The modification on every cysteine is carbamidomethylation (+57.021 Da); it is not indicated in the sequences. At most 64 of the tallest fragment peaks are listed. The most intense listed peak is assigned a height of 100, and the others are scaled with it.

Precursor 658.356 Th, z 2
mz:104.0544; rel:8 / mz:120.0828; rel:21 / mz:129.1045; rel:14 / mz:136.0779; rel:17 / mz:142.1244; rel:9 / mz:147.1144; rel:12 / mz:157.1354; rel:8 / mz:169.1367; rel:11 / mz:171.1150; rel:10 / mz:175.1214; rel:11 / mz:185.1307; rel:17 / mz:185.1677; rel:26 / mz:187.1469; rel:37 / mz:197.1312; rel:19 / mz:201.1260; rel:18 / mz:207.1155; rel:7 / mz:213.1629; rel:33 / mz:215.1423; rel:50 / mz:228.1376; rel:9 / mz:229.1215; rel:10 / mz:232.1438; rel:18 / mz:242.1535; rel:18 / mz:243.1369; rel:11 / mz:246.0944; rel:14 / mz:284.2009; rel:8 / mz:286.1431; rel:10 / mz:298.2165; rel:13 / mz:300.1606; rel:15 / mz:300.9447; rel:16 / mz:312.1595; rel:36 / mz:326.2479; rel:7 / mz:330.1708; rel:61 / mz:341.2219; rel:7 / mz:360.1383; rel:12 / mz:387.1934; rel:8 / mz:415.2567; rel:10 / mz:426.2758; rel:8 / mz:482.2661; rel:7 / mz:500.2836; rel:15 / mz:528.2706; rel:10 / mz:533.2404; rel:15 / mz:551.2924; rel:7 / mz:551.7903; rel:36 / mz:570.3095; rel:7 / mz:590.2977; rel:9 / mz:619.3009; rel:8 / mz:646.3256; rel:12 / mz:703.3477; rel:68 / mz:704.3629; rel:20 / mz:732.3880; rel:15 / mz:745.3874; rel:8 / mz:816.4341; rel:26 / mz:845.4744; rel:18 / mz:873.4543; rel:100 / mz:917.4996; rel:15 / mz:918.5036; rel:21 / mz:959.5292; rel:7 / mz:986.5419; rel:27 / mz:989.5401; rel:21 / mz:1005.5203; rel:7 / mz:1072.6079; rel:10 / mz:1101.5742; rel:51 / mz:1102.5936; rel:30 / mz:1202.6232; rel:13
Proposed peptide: LTDLGLGLRNED
Reliability: firm, 99%
Alternative assignments: -
Modifications: none; Molecular formula: C55H94N16O21; From protein: DNA-directed RNA polymerase subunit alpha (rpoA, A0A1D2KUK9); Location: 303-314
Explained peaks: int LG (171.1150); a(2) (187.1469); b(2)-18 (197.1312); int DL-28 (201.1260); b(2) (215.1423); int GLG (228.1376); int DL (229.1215); int LGL (284.2009); int DLG (286.1431); b(3)-18 (312.1595); b(3) (330.1708); int LGLG (341.2219); int TDLG (387.1934); b(5)-18 (482.2661); b(5) (500.2836); y(4) (533.2404); y(10)^2 (551.2924); y(5) (646.3256); y(6) (703.3477); y(7) (816.4341); y(8) (873.4543); y(9) (986.5419); y(10) (1101.5742); y(11) (1202.6232)

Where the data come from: The sample: material: bacterial cells; medium: meat simulation medium; time: exponential growth phase. Peptides were produced with trypsin as the protease. Acquisition: HCD on Q Exactive HF-X.